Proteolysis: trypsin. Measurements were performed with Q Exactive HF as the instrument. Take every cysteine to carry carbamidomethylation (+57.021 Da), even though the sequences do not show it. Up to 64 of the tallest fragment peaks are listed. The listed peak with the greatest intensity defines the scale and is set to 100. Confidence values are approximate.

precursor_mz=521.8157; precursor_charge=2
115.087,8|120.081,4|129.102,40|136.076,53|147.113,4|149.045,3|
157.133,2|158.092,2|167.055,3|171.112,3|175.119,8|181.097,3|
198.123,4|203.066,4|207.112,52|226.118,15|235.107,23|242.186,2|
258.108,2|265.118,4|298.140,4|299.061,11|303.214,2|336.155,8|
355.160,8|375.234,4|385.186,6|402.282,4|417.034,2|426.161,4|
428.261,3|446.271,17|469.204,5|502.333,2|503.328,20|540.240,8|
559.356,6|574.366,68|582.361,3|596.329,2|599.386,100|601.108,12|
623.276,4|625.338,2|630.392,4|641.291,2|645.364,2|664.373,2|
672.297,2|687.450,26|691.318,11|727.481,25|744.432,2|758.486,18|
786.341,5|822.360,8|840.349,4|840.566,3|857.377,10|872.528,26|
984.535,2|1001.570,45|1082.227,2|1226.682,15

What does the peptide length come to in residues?
Its length is 9 residues.

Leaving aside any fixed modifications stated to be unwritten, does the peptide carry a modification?
No, none.

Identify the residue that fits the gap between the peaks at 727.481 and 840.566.
The gap amounts to 113.085; the matching residue is leucine or isoleucine (L/I) at residue mass 113.084.

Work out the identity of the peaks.
175.119,y1 +R
502.333,y4 +LIT
599.386,y5 +P
727.481,y6 +K
840.566,y7 +I
203.066,b2 +DS
158.092,y1-NH3
582.361,y5-NH3
298.140,b3-H2O
375.234,b7-H2O²⁺

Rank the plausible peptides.
  DSIKPLITR, 99%
Another precursor seems to contribute: KAYTPQENALATVR, charge 3, m/z 521.28; its peaks: y4 446.271, y5 559.356, y6 630.392, y7 744.432